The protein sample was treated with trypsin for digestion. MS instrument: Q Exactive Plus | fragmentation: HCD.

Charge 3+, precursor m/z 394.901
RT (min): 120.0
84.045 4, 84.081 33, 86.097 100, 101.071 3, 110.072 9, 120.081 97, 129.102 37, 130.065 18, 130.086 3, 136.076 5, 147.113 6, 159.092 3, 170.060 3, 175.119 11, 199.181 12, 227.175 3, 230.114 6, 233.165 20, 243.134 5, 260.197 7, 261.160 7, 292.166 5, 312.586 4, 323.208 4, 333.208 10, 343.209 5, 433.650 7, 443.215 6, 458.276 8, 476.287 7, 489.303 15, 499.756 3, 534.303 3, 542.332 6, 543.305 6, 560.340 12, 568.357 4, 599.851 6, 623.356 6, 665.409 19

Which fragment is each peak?
- y1+, 147.11
- y2+, 260.20
- y4+, 489.30
- y5+, 560.34
- b4+, 476.29
- b5+, 623.36
- y1-H2O+, 129.10
- y1-NH3+, 130.09
- y5-H2O+, 542.33
- b4-H2O+, 458.28
- internal-TQ, 230.11
- internal-IF-CO, 233.17
- internal-IF, 261.16
- immonium Q-NH3, 84.05
- immonium K-NH3, 84.08
- immonium L/I, 86.10
- immonium Q, 101.07
- immonium F, 120.08

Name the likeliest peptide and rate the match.
KIFSFATQLK
Confidence: almost certain

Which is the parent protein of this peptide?
Kazachoc, isoform G (kcc, A0A0B4LGD3), residues 670 to 679.

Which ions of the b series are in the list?
b4 and b5.

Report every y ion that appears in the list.
y1, y2, y4 and y5.

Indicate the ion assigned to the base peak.
m/z 86.097 = immonium L/I; the immonium ion of leucine or isoleucine.